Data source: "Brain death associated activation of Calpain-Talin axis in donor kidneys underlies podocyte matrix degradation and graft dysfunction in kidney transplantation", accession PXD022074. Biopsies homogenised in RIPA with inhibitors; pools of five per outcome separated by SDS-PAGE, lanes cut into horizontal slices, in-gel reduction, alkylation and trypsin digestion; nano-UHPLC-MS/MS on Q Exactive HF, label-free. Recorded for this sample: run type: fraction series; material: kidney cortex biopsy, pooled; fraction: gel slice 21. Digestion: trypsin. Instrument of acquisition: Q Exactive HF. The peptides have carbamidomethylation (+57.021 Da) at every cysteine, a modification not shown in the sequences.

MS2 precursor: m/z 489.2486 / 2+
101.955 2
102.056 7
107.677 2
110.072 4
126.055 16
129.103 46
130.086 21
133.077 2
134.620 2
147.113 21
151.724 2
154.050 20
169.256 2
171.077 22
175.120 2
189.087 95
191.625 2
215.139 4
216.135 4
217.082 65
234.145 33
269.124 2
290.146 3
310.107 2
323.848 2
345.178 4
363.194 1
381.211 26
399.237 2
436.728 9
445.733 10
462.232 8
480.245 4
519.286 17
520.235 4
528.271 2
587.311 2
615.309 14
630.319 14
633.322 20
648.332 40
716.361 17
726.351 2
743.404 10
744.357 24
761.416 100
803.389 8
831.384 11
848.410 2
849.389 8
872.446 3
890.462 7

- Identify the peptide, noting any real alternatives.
  SELERESK
Reliability: high, 99%

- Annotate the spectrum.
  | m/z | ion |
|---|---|
| 147.113 | y1 |
| 234.145 | y2 |
| 519.286 | y4 |
| 648.332 | y5 |
| 761.416 | y6 |
| 381.211 | y6(2+) |
| 890.462 | y7 |
| 445.733 | y7(2+) |
| 217.082 | b2 |
| 615.309 | b5 |
| 744.357 | b6 |
| 831.384 | b7 |
| 129.103 | y1-H2O |
| 130.086 | y1-NH3 |
| 216.135 | y2-H2O |
| 345.178 | y3-H2O |
| 630.319 | y5-H2O |
| 743.404 | y6-H2O |
| 872.446 | y7-H2O |
| 436.728 | y7-H2O(2+) |
| 189.087 | a2 |
| 587.311 | a5 |
| 716.361 | a6 |
| 803.389 | a7 |
| 480.245 | parent-H2O(2+) |
| 399.237 | int(LER) |
| 102.056 | E immonium |